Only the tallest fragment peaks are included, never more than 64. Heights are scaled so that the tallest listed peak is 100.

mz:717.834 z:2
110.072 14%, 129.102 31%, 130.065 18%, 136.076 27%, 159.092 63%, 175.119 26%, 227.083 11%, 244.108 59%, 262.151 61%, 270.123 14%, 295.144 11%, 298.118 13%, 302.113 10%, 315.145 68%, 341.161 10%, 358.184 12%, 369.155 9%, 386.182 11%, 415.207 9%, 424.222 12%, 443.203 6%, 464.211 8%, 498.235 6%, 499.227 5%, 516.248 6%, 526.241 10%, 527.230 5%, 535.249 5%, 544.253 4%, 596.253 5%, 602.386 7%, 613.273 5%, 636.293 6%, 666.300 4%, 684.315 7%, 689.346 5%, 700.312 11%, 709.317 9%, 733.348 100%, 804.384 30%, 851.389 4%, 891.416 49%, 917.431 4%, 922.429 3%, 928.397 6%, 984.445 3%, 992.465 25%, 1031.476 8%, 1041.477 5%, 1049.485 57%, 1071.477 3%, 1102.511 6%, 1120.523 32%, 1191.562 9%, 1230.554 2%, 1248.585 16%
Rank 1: WGAAGTSAPTASDSR
Estimated confidence: 0.99
Alternatives: none found
Chemical formula: C59H91N19O23; Monoisotopic mass: 1433.6535 Da; Explained intensity: 71%; Protein match: Poly(ADP-ribose) glycohydrolase (Parg, O88622); Taxon: Mus musculus; Observed mass: 1433.653 Da; Stretches of unproven order: S12-D13
Annotation:
110.072 14% (unknown), 129.102 31% (unknown), 130.065 18% (unknown), 136.076 27% (unknown), 159.092 63% (Imm-W), 175.119 26% (y1), 227.083 11% (unknown), 244.108 59% (b2), 262.151 61% (y2), 270.123 14% (unknown), 295.144 11% (unknown), 298.118 13% (unknown), 302.113 10% (unknown), 315.145 68% (b3), 341.161 10% (unknown), 358.184 12% (unknown), 369.155 9% (unknown), 386.182 11% (b4), 415.207 9% (a5), 424.222 12% (unknown), 443.203 6% (b5), 464.211 8% (y4), 498.235 6% (unknown), 499.227 5% (unknown), 516.248 6% (unknown), 526.241 10% (b6-H2O), 527.230 5% (unknown), 535.249 5% (y5), 544.253 4% (b6), 596.253 5% (unknown), 602.386 7% (unknown), 613.273 5% (b7-H2O), 636.293 6% (y6), 666.300 4% (unknown), 684.315 7% (b8-H2O), 689.346 5% (unknown), 700.312 11% (unknown), 709.317 9% (prec-NH3 2+), 733.348 100% (y7), 804.384 30% (y8), 851.389 4% (unknown), 891.416 49% (y9), 917.431 4% (unknown), 922.429 3% (unknown), 928.397 6% (unknown), 984.445 3% (unknown), 992.465 25% (y10), 1031.476 8% (y11-H2O), 1041.477 5% (unknown), 1049.485 57% (y11), 1071.477 3% (unknown), 1102.511 6% (y12-H2O), 1120.523 32% (y12), 1191.562 9% (y13), 1230.554 2% (unknown), 1248.585 16% (y14)

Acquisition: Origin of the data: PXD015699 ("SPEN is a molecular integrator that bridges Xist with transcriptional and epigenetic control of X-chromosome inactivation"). Material from Mus musculus was analysed. The sample: material: nuclear extract; extract: GFP-trap immunoprecipitate. Cleaved with trypsin. Instrument = Q Exactive HF-X; fragmentation = HCD.